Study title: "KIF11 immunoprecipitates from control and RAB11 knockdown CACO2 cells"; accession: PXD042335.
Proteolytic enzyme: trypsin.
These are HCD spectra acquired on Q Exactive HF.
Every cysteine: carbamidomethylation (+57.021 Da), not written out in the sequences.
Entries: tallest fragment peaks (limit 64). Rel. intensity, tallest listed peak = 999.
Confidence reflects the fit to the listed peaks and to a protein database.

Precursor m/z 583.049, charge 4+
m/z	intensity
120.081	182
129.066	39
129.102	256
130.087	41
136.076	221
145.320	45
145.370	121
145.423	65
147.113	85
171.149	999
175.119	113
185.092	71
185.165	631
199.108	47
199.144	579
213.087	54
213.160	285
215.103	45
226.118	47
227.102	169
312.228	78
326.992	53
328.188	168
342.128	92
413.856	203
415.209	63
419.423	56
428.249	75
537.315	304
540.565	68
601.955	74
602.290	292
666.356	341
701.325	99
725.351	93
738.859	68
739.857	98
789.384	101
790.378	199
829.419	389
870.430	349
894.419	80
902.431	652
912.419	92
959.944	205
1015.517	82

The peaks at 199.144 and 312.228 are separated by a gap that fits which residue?
The match is leucine or isoleucine (L/I): gap 113.084, residue mass 113.084.

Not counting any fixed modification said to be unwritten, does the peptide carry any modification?
Yes, as follows: oxidation on M12.

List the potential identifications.
VVIVDPETGKEM(+15.99)SVYEAYRK (very strong)

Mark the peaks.
y1+ 147.113; y4+ 537.315; y5+ 666.356; y6+ 829.419; y6++ 415.209; y8+ 1015.517; y12++ 738.859; y13++ 789.384; y15++ 902.431; y15+++ 601.955; y16++ 959.944; b2+ 199.144; b3+ 312.228; y1-H2O+ 129.102; y1-NH3+ 130.087; y15-CH4SO++ 870.430; a2+ 171.149; DP-CO internal 185.092; VI-CO internal 185.165; PE-CO internal 199.108; DP internal 213.087; VI internal 213.160; VD internal 215.103; PE internal 227.102; IVD internal 328.188; DPE internal 342.128; imm(Y) 136.076

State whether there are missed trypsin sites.
The count is 2, after K10 and R19.

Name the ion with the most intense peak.
Peak at m/z 171.149, assigned a2+: the first 2 residues (VV), charge 1+, minus CO.